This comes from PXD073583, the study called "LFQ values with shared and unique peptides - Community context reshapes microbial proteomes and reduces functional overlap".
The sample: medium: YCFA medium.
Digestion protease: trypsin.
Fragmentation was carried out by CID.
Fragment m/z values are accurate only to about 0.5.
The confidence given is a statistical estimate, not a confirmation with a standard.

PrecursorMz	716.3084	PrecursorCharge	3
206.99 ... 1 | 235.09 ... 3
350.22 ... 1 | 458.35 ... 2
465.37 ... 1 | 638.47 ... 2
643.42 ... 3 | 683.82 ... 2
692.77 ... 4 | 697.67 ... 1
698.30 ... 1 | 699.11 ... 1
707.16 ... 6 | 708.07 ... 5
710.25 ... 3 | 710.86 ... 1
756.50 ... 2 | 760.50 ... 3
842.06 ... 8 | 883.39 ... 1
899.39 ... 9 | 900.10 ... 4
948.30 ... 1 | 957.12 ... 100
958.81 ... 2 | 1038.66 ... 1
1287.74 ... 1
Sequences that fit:
1. AYDDYDEEVLSADDHYVK 90%
Theoretical neutral mass: 2145.9015 Da; Explained intensity: 77%; Bonds covered: 5 of 17; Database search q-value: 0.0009; Taxon: Butyrivibrio fibrisolvens; Precursor neutral mass: 2145.903 Da
Assignments:
b2: 235.09
b3: 350.22
y5-H2O: 643.42
y17(3+): 692.77
y13(2+): 760.50
y14(2+): 842.06
y15(2+): 899.39
y16(2+): 957.12